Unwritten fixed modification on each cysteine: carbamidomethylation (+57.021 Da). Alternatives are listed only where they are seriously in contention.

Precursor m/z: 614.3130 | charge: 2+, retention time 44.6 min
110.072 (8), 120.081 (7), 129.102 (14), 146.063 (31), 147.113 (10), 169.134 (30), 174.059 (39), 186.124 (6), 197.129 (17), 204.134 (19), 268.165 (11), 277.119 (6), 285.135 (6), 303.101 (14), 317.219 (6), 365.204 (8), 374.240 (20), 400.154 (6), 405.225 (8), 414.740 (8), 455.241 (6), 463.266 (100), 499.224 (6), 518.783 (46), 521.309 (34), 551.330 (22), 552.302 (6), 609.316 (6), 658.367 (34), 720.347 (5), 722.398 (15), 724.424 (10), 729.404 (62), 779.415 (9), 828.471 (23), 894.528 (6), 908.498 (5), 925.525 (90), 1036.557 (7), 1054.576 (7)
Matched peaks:
147.11 y1+ +K
204.13 y2+ +G
317.22 y3+ +L
374.24 y4+ +G
521.31 y5+ +F
658.37 y6+ +H
729.40 y7+ +A
365.20 y7++
828.47 y8+ +V
414.74 y8++
925.53 y9+ +P
463.27 y9++
1054.58 y10+ +E
174.06 b1+ +(ac)-M
303.10 b2+ +E
400.15 b3+ +P
499.22 b4+ +V
129.10 y1-H2O+
186.12 y2-H2O+
908.50 y9-NH3+
1036.56 y10-H2O+
518.78 y10-H2O++
146.06 a1+
169.13 internal-PV-CO
197.13 internal-PV
268.17 internal-PVA
285.14 internal-HF
405.23 internal-PVAH
455.24 internal-VAHF
609.32 internal-PVAHFG
110.07 imm(H)
120.08 imm(F)
Proposed peptide: (ac)-MEPVAHFGLGK
Estimated probability: 0.99
Mods: acetylation on the N-terminus
Elemental formula: C56H86N14O15S
Calculated monoisotopic mass: 1226.6118 Da
Precursor mass error: -0.3 ppm
Intensity explained: 90%
Bonds covered: 10 of 10
Protein: Cartilage acidic protein 1 (CRTAC1, Q9NQ79)
Position in protein: 487-497

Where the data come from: The sample was obtained from Homo sapiens. The data were collected using HCD fragmentation.